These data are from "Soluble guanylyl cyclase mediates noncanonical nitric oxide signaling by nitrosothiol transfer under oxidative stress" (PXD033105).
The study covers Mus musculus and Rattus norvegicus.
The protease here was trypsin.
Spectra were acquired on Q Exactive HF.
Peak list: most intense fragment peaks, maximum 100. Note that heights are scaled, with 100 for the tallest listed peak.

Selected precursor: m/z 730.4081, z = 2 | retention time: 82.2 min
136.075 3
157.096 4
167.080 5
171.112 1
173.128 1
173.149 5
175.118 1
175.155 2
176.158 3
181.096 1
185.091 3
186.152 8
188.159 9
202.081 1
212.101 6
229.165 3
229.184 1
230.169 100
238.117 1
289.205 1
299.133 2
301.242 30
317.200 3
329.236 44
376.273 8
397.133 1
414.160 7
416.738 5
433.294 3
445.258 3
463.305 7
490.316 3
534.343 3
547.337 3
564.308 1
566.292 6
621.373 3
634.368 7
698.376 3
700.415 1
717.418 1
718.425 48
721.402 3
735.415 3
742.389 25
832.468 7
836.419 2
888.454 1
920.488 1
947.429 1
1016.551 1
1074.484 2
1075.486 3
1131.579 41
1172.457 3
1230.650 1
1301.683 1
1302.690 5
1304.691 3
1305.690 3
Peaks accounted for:
  376.273 y1+
  463.305 y2+
  534.343 y3+
  621.373 y4+
  718.425 y5+
  920.488 y7+
  1131.579 y9+
  566.292 y9++
  329.236 b1+
  742.389 b5+
  700.415 y5-H2O+
  301.242 a1+
  721.402 precursor-H2O++
  157.096 int. PS-CO
  167.080 int. PS-H2O
  185.091 int. PS
  202.081 int. NS
  212.101 int. PN
  299.133 int. PNS
  414.160 int. PNSD
  230.169 cleaved tag
Top candidate: (tmt)-VPNSDPSASK(tmt)
Probability: 0.99
Not ruled out: -
Mods: a TMT 6/10/11-plex tag on the N-terminus and a TMT 6/10/11-plex tag on K10
Precursor error: -4.6 ppm
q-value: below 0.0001
Residues the ladder does not order: P2-N3, S4-D5